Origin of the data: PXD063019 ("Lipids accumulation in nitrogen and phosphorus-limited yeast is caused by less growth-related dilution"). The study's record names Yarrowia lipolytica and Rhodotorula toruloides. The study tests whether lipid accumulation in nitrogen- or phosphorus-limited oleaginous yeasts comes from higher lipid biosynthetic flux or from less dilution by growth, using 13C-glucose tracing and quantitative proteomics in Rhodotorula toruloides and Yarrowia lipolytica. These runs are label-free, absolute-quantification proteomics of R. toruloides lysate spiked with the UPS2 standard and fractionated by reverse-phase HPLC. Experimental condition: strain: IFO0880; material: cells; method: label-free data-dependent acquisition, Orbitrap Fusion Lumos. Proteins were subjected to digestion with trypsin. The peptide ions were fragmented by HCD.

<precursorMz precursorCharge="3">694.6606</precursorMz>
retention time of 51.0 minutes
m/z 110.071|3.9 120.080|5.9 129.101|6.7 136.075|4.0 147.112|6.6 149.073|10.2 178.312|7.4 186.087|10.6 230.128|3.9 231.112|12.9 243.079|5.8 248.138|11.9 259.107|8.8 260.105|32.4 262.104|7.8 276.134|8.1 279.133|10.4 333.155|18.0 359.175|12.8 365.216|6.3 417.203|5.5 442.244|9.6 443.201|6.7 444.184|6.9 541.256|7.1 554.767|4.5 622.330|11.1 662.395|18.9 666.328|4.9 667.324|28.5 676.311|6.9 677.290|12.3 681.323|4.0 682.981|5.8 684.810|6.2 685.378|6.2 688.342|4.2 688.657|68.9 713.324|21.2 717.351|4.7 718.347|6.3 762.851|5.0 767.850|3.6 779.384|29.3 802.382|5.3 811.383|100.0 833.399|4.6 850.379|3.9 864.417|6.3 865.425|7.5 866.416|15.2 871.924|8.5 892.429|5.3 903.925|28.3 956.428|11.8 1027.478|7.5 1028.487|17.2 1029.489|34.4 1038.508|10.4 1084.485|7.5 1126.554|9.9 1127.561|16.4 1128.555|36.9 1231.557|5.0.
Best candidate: QFGQPVGHFQGM(+15.99)QMQFAK
P(correct): 0.55
Also possible: QFGQPVGHFQGMQM(+15.99)QFAK [0.45]
Positional isomers that this scan does not fully resolve.
Observed mass: 2080.960 Da
Annotated peaks for the leading candidate: [(110.071, "imm H"), (120.080, "imm F"), (129.101, "y1-H2O"), (147.112, "y1"), (186.087, "GQ internal"), (248.138, "a2"), (259.107, "b2-NH3"), (260.105, "QM internal"), (276.134, "b2"), (333.155, "b3"), (365.216, "y3"), (417.203, "b8-H2O 2+"), (443.201, "b4-H2O"), (444.184, "b4-NH3"), (554.767, "b10-H2O 2+"), (681.323, "y12-CH4SO 2+"), (684.810, "y11 2+"), (688.657, "prec-H2O 3+"), (713.324, "y12 2+"), (762.851, "y13 2+"), (779.384, "y14-CH4SO 2+"), (811.383, "y14 2+"), (833.399, "b8-H2O"), (850.379, "b15-H2O 2+"), (871.924, "y16-CH4SO 2+"), (892.429, "y8-CH4SO"), (903.925, "y16 2+"), (956.428, "y8"), (1084.485, "y9"), (1126.554, "b10"), (1231.557, "y10")]